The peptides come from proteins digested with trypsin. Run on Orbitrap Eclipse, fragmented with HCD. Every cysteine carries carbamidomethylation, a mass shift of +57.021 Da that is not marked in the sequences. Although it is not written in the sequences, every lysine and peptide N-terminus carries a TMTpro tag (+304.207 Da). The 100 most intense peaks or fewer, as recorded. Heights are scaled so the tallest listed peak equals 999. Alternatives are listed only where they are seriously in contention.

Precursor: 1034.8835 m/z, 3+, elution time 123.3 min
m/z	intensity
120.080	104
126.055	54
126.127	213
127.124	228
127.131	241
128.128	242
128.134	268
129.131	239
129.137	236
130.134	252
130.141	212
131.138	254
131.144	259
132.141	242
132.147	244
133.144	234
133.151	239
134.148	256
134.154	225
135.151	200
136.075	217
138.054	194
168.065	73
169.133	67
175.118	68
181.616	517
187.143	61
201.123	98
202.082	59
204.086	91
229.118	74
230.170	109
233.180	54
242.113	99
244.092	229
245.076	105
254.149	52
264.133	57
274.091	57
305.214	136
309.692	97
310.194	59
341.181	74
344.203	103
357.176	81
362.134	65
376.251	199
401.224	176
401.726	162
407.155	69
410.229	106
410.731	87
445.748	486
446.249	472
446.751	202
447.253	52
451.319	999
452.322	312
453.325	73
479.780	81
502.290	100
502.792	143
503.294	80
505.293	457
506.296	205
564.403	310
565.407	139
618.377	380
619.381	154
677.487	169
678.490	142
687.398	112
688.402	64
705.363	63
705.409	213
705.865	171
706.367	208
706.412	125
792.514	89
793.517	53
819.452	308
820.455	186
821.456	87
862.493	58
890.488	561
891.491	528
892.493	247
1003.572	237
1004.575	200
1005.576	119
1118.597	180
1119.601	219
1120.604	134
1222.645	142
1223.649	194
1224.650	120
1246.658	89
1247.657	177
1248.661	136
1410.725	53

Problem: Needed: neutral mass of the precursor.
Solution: With 1.00728 as the proton mass, (m/z − 1.00728) × 3 = 3101.629 Da.

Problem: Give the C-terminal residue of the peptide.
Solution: K, lysine.

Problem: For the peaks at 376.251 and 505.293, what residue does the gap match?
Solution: The residue mass of glutamate (E) is 129.043, which matches the gap of 129.042.

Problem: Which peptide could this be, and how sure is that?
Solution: AEISNAIDQYVTGTIGEDEDLIK
Certainty: 99%

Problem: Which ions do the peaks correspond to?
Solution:
y1: 451.319
y2: 564.403
y3: 677.487
y4: 792.514
y8: 1222.645
b1: 376.251
b2: 505.293
b3: 618.377
b4: 705.409
b5: 819.452
b6: 890.488
b7: 1003.572
b8: 1118.597
b9: 1246.658
b4-H2O: 687.398
a6: 862.493
internal IS: 201.123
internal SN: 202.082
internal ID: 229.118
internal DQ: 244.092
internal ED: 245.076
internal IDQ: 357.176
internal DQY: 407.155
Imm-Y: 136.075
tag ion: 305.214
tag reporter: 126.127
tag reporter: 127.124
tag reporter: 127.131
tag reporter: 128.128
tag reporter: 128.134
tag reporter: 129.131
tag reporter: 129.137
tag reporter: 130.134
tag reporter: 130.141
tag reporter: 131.138
tag reporter: 131.144
tag reporter: 132.141
tag reporter: 132.147
tag reporter: 133.144
tag reporter: 133.151
tag reporter: 134.148
tag reporter: 134.154
tag reporter: 135.151
y1 13C: 452.322
y1 13C2: 453.325
b2 13C: 506.296
y2 13C: 565.407
b3 13C: 619.381
y3 13C: 678.490
b4-H2O 13C: 688.402
b4 13C: 706.412
y4 13C: 793.517
b5 13C: 820.455
b5 13C2: 821.456
b6 13C: 891.491
b6 13C2: 892.493
b7 13C: 1004.575
b7 13C2: 1005.576
b8 13C: 1119.601
b8 13C2: 1120.604
y8 13C: 1223.649
y8 13C2: 1224.650

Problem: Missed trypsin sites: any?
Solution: No site was missed.